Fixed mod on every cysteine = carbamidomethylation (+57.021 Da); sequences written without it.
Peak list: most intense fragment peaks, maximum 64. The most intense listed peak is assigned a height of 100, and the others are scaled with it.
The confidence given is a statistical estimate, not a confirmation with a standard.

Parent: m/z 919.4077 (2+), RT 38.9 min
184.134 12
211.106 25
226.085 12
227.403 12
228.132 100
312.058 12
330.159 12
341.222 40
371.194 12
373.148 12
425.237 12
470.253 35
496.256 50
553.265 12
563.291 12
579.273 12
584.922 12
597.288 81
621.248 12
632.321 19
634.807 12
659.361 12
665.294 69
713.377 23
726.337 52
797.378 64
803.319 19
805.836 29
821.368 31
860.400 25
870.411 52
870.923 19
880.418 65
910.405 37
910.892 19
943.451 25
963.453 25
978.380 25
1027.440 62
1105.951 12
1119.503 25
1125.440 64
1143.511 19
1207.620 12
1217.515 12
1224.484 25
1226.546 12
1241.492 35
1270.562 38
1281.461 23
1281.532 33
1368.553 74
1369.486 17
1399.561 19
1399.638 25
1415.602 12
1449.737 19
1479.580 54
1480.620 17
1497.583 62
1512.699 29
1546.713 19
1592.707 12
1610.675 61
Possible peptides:
* VQIESGVM(ox)T(ph)AETGTYR, probability 99%
Molecular formula: C73H121N20O31PS; Error: +2.4 ppm; Share of listed intensity explained: 72%; Backbone bonds with an ion: 12 of 15; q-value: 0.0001; Precursor neutral mass: 1836.801 Da; Stretches of unproven order: V1-Q2, T14-R16
Labelled peaks:
184.134 12 none
211.106 25 b2-NH3
226.085 12 none
227.403 12 none
228.132 100 b2
312.058 12 none
330.159 12 none
341.222 40 b3
371.194 12 none
373.148 12 none
425.237 12 none
470.253 35 b4
496.256 50 y4
553.265 12 none
563.291 12 none
579.273 12 y5-H2O
584.922 12 none
597.288 81 y5
621.248 12 none
632.321 19 none
634.807 12 none
659.361 12 none
665.294 69 none
713.377 23 b7
726.337 52 y6
797.378 64 y7
803.319 19 none
805.836 29 y14^2
821.368 31 none
860.400 25 b8
870.411 52 precursor-H3PO4^2
870.923 19 none
880.418 65 y8-H3PO4
910.405 37 precursor-H2O^2
910.892 19 precursor-NH3^2
943.451 25 b9-H3PO4
963.453 25 none
978.380 25 y8
1027.440 62 y9-H3PO4
1105.951 12 none
1119.503 25 none
1125.440 64 y9
1143.511 19 b11-H3PO4
1207.620 12 none
1217.515 12 y11-CH4SO
1224.484 25 y10
1226.546 12 none
1241.492 35 b11
1270.562 38 y12-H3PO4
1281.461 23 none
1281.532 33 y11
1368.553 74 y12
1369.486 17 none
1399.561 19 b13
1399.638 25 y13-H3PO4
1415.602 12 none
1449.737 19 none
1479.580 54 y13-H2O
1480.620 17 none
1497.583 62 y13
1512.699 29 y14-H3PO4
1546.713 19 none
1592.707 12 none
1610.675 61 y14

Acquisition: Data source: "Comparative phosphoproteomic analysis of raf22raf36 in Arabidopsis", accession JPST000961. The sample was taken from Arabidopsis thaliana. The proteins underwent trypsin digestion. Measurements were performed with TripleTOF 5600 as the instrument.